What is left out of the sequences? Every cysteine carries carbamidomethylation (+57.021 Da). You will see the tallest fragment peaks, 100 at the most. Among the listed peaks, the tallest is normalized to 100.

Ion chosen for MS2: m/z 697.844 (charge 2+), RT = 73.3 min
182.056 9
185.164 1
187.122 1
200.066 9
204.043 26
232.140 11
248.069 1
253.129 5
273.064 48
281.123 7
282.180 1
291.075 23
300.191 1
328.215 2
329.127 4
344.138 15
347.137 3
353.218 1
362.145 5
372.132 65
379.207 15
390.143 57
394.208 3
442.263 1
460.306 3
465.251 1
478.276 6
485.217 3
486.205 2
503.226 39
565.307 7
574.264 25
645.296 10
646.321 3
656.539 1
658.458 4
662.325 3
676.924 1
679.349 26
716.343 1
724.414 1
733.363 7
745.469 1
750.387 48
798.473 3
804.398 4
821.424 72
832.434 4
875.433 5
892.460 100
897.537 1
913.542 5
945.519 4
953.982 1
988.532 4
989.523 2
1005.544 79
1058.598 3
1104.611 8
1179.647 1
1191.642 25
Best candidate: [+43.0058]-CSVLAAANSVFGR
Match confidence: confident
Mods: carbamylation on the N-terminus
Molecular formula: C58H95N19O19S
Calculated mass: 1393.6772 Da
Matched intensity: 87%
Bond coverage: 11 of 12
Protein's organism: Homo sapiens
Neutral mass: 1393.673 Da
Order not shown by the fragments: G12-R13
Peak labels:
ion	m/z
b1	204.043
y2	232.140
b2-H2O	273.064
SVL-H2O internal	282.180
b2	291.075
SVL internal	300.191
a3	362.145
b3-H2O	372.132
y3	379.207
b3	390.143
y4	478.276
b4-H2O	485.217
b4	503.226
y5	565.307
b5	574.264
b6	645.296
y6-NH3	662.325
y6	679.349
b7	716.343
y7-NH3	733.363
y7	750.387
y8-NH3	804.398
y8	821.424
y9-NH3	875.433
y9	892.460
y10	1005.544
y11	1104.611
y12	1191.642

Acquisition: This one is from Homo sapiens. The sample: strain: BT-474; material: cultured breast cancer cells; extract: full proteome, hydrophilic strong anion exchange fractionation; fraction: 1. The proteins had been digested by trypsin. Ion dissociation was performed by HCD.